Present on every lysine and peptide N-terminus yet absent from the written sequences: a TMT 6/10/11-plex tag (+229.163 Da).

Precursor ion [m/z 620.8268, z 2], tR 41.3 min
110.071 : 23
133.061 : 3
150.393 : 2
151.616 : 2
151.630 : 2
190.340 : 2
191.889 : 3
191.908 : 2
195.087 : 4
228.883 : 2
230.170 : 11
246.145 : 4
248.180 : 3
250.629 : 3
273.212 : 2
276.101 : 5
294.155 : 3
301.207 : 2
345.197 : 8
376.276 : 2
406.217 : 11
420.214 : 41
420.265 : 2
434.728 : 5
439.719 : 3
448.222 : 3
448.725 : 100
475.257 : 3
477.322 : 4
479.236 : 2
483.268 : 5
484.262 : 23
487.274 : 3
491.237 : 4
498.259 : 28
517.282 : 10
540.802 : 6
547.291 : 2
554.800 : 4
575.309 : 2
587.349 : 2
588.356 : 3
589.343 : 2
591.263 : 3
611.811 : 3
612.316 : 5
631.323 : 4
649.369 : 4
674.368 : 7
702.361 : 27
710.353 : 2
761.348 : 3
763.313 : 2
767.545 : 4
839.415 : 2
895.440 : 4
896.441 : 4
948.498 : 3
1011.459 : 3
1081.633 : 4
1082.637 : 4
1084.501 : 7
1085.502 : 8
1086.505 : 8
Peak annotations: {"133.061": "y1 +N", "246.145": "y2 +I", "301.207": "b1 +A", "517.282": "b3 +TD", "631.323": "b5 +GG", "702.361": "b6 +A", "839.415": "b7 +H", "420.214": "b7²⁺", "896.441": "b8 +G", "448.725": "b8²⁺", "498.259": "b9²⁺ +V", "554.800": "b10²⁺ +I", "439.719": "b8-H2O²⁺", "273.212": "a1", "674.368": "a6", "612.316": "parent-NH3²⁺", "195.087": "HG internal", "294.155": "HGV internal", "110.071": "imm. H", "230.170": "cleaved tag"}
Peptide matches:
* ATDGGAHGVIN | almost certain, 99%
Mods: only the fixed ones | Molecular formula: C49[13C]4H86N15[15N]O18 | Explained intensity: 61% | Protein: Alcohol dehydrogenase 1 (ADH1, P00330) | Peptide ends: one end was not made by the enzyme

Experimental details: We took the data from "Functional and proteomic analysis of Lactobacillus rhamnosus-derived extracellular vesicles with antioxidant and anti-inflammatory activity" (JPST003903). Origin (species): Lacticaseibacillus rhamnosus. Sample conditions: strain: BS-Pro-8 (KCTC 15876BP); material: bacterial vesicles (extracellular vesicles and cell-derived vesicles, pooled); method: TMT 6-plex, nano-LC C18, Orbitrap Exploris 480; tmt channels: extracellular vesicles and cell-derived vesicles. Protease: trypsin. Fragmentation mode: HCD.